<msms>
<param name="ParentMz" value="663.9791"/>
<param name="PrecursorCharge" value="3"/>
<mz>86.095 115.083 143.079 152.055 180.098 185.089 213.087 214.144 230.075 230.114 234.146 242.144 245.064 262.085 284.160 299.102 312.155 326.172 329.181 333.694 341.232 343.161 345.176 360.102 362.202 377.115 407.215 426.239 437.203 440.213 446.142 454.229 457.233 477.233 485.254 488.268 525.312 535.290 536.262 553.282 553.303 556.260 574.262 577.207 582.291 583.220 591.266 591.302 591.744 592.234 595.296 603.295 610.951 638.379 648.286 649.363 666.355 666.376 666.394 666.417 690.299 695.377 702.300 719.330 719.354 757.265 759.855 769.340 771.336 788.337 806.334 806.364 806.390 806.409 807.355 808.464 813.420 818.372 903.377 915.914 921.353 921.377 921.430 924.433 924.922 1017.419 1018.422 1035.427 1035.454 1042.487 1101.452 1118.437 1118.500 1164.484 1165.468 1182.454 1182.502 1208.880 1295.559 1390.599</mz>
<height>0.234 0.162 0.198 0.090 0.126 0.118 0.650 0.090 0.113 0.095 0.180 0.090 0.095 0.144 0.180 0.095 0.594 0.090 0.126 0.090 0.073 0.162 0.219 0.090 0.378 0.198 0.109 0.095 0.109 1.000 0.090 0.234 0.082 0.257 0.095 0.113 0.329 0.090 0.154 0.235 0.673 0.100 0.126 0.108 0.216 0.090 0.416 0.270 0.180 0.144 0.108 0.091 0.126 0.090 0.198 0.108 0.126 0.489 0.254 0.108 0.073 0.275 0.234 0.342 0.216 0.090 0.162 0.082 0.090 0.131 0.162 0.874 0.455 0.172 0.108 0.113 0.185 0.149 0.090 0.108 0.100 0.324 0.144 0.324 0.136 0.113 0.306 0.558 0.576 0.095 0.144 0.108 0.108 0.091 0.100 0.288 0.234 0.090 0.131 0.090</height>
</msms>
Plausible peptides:
* AAPDVQLLM[+15.9949]NDSQNDQSK (confidence 0.99)
Theoretical neutral mass: 1988.9109 Da
Precursor error: +2.3 ppm
Matched intensity: 47%
Bond coverage: 14 of 17
Taxon: Escherichia coli
Neutral mass: 1988.915 Da
Residues whose order the peaks leave open: P3-D4, S17-K18
Assigned peaks: 86.095 [L/I immonium], 143.079 [b2], 230.114 [y4-H2O++], 234.146 [y2], 312.155 [internal PDV], 343.161 [internal DVQ], 345.176 [y3-NH3], 362.202 [y3], 377.115 [internal M[+15.9949]ND], 440.213 [internal PDVQ], 454.229 [b5], 477.233 [y4], 582.291 [b6], 583.220 [y10-NH3++], 591.266 [y5], 591.744 [y10++], 648.286 [y11++], 695.377 [b7], 702.300 [y6-NH3], 719.330 [y6], 759.855 [y13-H2O++], 806.364 [y7], 808.464 [b8], 818.372 [y14++], 903.377 [y8-H2O], 915.914 [y16-NH3++], 921.377 [y8], 924.433 [y16++], 1017.419 [y9-H2O], 1018.422 [y9-NH3], 1035.427 [y9], 1182.454 [y10], 1295.559 [y11], 1390.599 [y12-H2O]

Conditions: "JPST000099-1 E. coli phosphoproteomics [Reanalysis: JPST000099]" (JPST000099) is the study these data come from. In terms of species, the sample is from Escherichia coli. Bacterial proteins digested, phosphopeptides enriched with an optimised protocol, analysed by LC-MS/MS on a TripleTOF 5600. Digestion of the proteins employed trypsin. Run on TripleTOF 5600.